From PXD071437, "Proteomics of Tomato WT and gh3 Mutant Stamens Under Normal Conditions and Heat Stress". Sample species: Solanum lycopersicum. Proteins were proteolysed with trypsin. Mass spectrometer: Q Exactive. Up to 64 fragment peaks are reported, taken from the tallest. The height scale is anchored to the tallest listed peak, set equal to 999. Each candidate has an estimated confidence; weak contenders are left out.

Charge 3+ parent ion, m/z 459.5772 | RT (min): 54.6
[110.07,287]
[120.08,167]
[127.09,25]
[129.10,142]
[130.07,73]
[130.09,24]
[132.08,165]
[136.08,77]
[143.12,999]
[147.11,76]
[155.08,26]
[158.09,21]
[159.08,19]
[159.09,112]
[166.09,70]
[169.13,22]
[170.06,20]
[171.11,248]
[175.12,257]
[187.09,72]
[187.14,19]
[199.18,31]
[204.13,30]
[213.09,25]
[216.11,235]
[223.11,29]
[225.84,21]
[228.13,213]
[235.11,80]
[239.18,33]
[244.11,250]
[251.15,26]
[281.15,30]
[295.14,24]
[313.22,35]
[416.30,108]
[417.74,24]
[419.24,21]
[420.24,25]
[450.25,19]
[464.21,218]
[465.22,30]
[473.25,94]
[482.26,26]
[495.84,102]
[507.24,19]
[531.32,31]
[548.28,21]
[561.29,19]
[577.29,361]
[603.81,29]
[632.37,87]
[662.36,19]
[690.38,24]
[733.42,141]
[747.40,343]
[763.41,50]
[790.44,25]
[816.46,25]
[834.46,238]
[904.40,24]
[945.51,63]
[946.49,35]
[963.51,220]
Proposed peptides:
* GLGWETTTDKLR, probability 99%
Mods: none
Formula: C60H97N17O20
Monoisotopic mass: 1375.7096 Da
Residues whose order the peaks leave open: G1-L2, K10-L11
Ion assignments:
[110.07,287] unassigned
[120.08,167] unassigned
[127.09,25] unassigned
[129.10,142] unassigned
[130.07,73] unassigned
[130.09,24] unassigned
[132.08,165] unassigned
[136.08,77] unassigned
[143.12,999] a2
[147.11,76] unassigned
[155.08,26] unassigned
[158.09,21] y1-NH3
[159.08,19] unassigned
[159.09,112] immonium W
[166.09,70] unassigned
[169.13,22] unassigned
[170.06,20] unassigned
[171.11,248] b2
[175.12,257] y1
[187.09,72] unassigned
[187.14,19] unassigned
[199.18,31] unassigned
[204.13,30] unassigned
[213.09,25] unassigned
[216.11,235] internal-GW-CO
[223.11,29] unassigned
[225.84,21] unassigned
[228.13,213] b3
[235.11,80] unassigned
[239.18,33] unassigned
[244.11,250] internal-GW
[251.15,26] unassigned
[281.15,30] unassigned
[295.14,24] unassigned
[313.22,35] unassigned
[416.30,108] y3
[417.74,24] y7++
[419.24,21] unassigned
[420.24,25] unassigned
[450.25,19] unassigned
[464.21,218] unassigned
[465.22,30] unassigned
[473.25,94] y8-H2O++
[482.26,26] y8++
[495.84,102] unassigned
[507.24,19] unassigned
[531.32,31] y4
[548.28,21] unassigned
[561.29,19] unassigned
[577.29,361] unassigned
[603.81,29] y10++
[632.37,87] y5
[662.36,19] unassigned
[690.38,24] unassigned
[733.42,141] y6
[747.40,343] unassigned
[763.41,50] unassigned
[790.44,25] unassigned
[816.46,25] y7-H2O
[834.46,238] y7
[904.40,24] unassigned
[945.51,63] y8-H2O
[946.49,35] y8-NH3
[963.51,220] y8